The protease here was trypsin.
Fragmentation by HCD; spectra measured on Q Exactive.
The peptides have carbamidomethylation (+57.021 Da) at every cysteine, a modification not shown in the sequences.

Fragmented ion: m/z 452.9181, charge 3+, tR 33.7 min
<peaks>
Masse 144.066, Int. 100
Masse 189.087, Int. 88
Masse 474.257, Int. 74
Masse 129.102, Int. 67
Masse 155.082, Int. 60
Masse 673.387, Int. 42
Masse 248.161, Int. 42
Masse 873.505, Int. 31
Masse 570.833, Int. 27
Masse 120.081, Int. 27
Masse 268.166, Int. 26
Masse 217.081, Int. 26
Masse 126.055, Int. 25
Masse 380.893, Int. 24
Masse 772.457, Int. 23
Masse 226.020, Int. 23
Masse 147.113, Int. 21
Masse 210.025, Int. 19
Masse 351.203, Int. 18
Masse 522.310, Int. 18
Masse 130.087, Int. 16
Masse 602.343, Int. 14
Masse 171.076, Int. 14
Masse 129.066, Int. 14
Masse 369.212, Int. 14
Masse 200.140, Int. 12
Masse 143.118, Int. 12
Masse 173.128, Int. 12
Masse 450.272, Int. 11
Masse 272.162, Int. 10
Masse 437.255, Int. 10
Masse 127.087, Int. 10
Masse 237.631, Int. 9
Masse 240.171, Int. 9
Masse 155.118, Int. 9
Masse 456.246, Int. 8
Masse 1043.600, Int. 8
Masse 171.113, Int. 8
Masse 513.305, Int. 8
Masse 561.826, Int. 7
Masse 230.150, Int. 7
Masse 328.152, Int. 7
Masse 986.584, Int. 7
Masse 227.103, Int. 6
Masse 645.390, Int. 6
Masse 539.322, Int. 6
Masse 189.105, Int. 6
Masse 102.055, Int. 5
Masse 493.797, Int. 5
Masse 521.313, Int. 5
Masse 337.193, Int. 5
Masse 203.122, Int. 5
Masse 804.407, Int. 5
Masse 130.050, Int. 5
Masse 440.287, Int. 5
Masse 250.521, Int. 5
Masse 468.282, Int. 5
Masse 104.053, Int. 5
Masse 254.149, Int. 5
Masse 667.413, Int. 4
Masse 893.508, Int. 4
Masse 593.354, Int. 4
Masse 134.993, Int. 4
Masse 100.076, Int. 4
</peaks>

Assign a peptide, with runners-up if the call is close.
DTPGLTVAKPETK (prob. 0.99)

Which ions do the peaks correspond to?
ion	m/z
E immonium	102.06
internal-PG-28	127.09
y1-18	129.10
y1-17	130.09
internal-GL-28	143.12
y1	147.11
internal-PG	155.08
internal-GL	171.11
a2	189.09
y3^2	189.11
internal-AK	200.14
b2	217.08
internal-PE	227.10
y2-18	230.15
y4^2	237.63
y2	248.16
internal-GLT-18	254.15
internal-PGL	268.17
internal-GLT	272.16
internal-PET	328.15
y6^2	337.19
internal-TPGL	369.21
y11^3	380.89
y8^2	437.26
y4-18	456.25
internal-PGLTV	468.28
y4	474.26
y9^2	493.80
y10-18^2	513.31
y10^2	522.31
internal-PGLTVA	539.32
y11-18^2	561.83
y11^2	570.83
y5	602.34
y6	673.39
y7	772.46
y8	873.51
y9	986.58
y10	1043.60